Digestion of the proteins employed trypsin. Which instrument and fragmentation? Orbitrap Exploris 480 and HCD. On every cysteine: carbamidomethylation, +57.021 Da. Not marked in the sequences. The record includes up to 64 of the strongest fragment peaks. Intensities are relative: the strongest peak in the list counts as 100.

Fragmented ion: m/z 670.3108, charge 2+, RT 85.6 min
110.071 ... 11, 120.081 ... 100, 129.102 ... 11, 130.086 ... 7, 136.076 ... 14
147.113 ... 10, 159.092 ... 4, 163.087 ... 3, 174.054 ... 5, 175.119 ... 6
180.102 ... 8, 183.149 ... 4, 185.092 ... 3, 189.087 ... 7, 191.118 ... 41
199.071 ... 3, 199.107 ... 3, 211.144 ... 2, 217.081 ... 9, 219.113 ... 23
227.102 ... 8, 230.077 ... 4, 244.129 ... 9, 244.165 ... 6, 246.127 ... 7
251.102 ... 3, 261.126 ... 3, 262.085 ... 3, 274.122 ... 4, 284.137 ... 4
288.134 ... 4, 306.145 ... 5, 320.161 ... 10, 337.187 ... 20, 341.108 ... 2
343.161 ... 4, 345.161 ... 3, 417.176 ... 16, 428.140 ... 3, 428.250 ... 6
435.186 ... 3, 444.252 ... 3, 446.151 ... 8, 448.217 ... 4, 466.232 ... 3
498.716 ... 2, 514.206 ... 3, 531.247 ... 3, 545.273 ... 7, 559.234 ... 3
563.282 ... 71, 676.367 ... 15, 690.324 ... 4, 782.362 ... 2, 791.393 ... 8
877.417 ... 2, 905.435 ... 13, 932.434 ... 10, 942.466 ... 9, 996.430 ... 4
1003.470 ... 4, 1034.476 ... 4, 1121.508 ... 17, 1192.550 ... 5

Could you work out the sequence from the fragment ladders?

Charge 2+ and m/z 670.3108 put the neutral mass of the precursor at 1338.607 Da.

For the y series, read from the C-terminus and start from water plus a proton (19.018):
y1 147.113: +128.095 = K
y2 337.187: +190.074 = W(+3.99)
y3 466.232: +129.045 = E
y4 563.282: +97.050 = P
y5 676.367: +113.085 = L/I
y6 791.393: +115.026 = D
y7 905.435: +114.042 = N
y8 1034.476: +129.041 = E
y9 1121.508: +87.032 = S
y10 1192.550: +71.042 = A
Remaining mass between the last y ion and MH+: 147.06 = F

The b-ion series, read from the N-terminus, with a start of 1.007 (one proton):
b2 219.113: +218.106 = a gap (could be A + F, in either order)
b3 306.145: +87.032 = S
b4 435.186: +129.041 = E

So the match is FASENDLPEW(+3.99)K, and its mass works out to 1338.609 Da. The masses do not tell L from I, so that choice is not read from the ladders.

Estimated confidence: 90%
Fragment assignments: 147.113 y1 | 337.187 y2 | 466.232 y3 | 563.282 y4 | 676.367 y5 | 791.393 y6 | 905.435 y7 | 1034.476 y8 | 1121.508 y9 | 1192.550 y10 | 219.113 b2 | 306.145 b3 | 435.186 b4 | 129.102 y1-18 | 130.086 y1-17 | 320.161 y2-17 | 448.217 y3-18 | 545.273 y4-18 | 288.134 b3-18 | 417.176 b4-18 | 191.118 a2 | 183.149 internal LP-28 | 189.087 internal SE-28 | 199.071 internal SE-18 | 199.107 internal PE-28 | 211.144 internal LP | 217.081 internal SE | 227.102 internal PE | 230.077 internal ND | 343.161 internal NDL | 446.151 internal SEND | 120.081 immonium F | 159.092 immonium W